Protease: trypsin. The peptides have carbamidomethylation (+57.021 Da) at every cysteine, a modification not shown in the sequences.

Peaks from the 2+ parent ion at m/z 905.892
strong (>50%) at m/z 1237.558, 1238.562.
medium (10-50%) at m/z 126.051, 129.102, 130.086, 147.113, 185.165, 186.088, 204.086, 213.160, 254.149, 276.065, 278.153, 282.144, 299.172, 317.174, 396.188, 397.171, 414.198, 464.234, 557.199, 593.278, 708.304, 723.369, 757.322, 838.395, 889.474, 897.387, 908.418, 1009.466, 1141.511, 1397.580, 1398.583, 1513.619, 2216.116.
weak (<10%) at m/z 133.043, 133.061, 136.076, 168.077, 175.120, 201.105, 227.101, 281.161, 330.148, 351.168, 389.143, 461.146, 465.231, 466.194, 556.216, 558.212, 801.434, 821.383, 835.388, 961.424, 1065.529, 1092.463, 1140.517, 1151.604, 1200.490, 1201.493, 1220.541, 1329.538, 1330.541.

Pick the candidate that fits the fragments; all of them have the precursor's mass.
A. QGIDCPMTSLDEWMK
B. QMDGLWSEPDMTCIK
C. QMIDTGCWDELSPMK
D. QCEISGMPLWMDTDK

The answer is A.

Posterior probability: 99%
Matched peaks:
- 147.11: y1+ +K
- 278.15: y2+ +M
- 464.23: y3+ +W
- 593.28: y4+ +E
- 708.30: y5+ +D
- 821.38: y6+ +L
- 908.42: y7+ +S
- 1009.47: y8+ +T
- 1140.52: y9+ +M
- 1237.56: y10+ +P
- 1397.58: y11+ +C
- 186.09: b2+ +QG
- 299.17: b3+ +I
- 414.20: b4+ +D
- 129.10: y1-H2O+
- 130.09: y1-NH3+
- 1220.54: y10-NH3+
- 168.08: b2-H2O+
- 281.16: b3-H2O+
- 282.14: b3-NH3+
- 396.19: b4-H2O+
- 397.17: b4-NH3+
- 556.22: b5-H2O+
- 557.20: b5-NH3+
- 1200.49: b11-H2O+
- 1201.49: b11-NH3+
- 1329.54: b12-H2O+
- 1330.54: b12-NH3+
- 897.39: precursor-NH3++
- 276.07: int DC
- 330.15: int PMT
- 133.04: Imm-C(cam)
- 1238.56: y10+ isotope
- 1398.58: y11+ isotope